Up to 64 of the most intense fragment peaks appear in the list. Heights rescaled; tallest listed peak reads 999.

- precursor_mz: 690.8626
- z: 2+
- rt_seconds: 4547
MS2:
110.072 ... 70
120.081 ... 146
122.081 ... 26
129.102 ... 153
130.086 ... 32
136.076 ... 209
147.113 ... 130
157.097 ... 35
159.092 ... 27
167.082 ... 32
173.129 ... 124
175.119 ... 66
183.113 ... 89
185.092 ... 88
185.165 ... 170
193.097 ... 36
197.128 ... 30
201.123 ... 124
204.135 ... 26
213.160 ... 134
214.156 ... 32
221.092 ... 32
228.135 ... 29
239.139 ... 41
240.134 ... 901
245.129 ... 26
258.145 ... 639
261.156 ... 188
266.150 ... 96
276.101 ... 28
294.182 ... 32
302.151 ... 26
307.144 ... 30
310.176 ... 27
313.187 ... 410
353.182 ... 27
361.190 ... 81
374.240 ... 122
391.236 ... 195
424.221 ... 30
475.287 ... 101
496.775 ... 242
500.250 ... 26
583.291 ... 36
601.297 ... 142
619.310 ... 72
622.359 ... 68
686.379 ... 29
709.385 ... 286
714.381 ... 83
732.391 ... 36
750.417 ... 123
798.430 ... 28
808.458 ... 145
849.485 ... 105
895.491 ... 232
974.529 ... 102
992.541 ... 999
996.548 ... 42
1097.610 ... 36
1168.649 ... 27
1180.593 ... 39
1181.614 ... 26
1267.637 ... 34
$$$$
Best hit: LSGMPSVSFTIGGK
Confidence: 0.99
PTMs: none | Calculated monoisotopic mass: 1379.7119 Da | Explained intensity: 67% | Bond coverage: 13 of 13 | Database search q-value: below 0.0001 | Precursor neutral mass: 1379.711 Da | Order not shown by the fragments: none
Assignments:
Imm-F 120.081
y1-H2O 129.102
y1-NH3 130.086
y1 147.113
internal PS-CO 157.097
internal PS-H2O 167.082
a2 173.129
b2-H2O 183.113
internal PS 185.092
b2 201.123
y2 204.135
internal IGG 228.135
b3-H2O 240.134
b3 258.145
y3 261.156
internal SGM 276.101
y4 374.240
y5 475.287
y10++ 496.775
internal PSVSFT 619.310
y6 622.359
y7 709.385
y8 808.458
y9 895.491
y10-H2O 974.529
y10 992.541
y12 1180.593
y13 1267.637

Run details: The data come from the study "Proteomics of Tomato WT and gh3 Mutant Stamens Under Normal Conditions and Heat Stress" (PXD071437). Origin (species): Solanum lycopersicum. Proteomes of tomato Micro-Tom wild type and gh3 mutant stamens are compared. Stamens from 10 mm buds were sampled under normal conditions and after 5 days of heat stress. The design tests genotype and heat effects. Experimental condition: strain: Micro-Tom; material: stamens from 10 mm floral buds. Digest: trypsin. The spectra were recorded on Q Exactive.